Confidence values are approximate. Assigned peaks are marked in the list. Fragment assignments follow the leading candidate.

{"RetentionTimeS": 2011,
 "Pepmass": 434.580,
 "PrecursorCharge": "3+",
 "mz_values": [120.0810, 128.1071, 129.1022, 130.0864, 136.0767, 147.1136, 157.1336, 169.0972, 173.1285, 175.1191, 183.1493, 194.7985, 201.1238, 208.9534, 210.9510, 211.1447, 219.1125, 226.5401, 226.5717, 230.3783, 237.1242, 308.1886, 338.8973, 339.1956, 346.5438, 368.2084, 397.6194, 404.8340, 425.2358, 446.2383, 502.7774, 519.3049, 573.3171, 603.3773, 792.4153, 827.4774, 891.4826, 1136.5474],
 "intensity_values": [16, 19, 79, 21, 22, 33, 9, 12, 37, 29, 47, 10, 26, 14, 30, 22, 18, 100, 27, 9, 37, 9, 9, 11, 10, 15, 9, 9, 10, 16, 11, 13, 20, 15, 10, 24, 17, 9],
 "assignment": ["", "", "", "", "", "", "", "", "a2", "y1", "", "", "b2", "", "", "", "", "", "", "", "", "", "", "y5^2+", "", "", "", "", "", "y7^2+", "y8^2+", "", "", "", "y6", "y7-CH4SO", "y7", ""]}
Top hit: VTPIVDM(+15.99)LNKR
Probability: 99%
Elemental formula: C56H100N16O17S | Calculated mass: 1300.7173 Da | Intensity explained: 22% | From protein: Caprin-1 dimerization domain-containing protein (FOMPIDRAFT_1163614, S8FEH1) | Protein positions: 92-102 | Observed mass: 1300.718 Da

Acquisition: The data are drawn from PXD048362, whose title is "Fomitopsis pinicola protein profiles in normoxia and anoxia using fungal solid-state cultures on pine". Sampled organism(s): Fomitopsis pinicola. The protease used was trypsin. The peptides were measured on Orbitrap Exploris 480.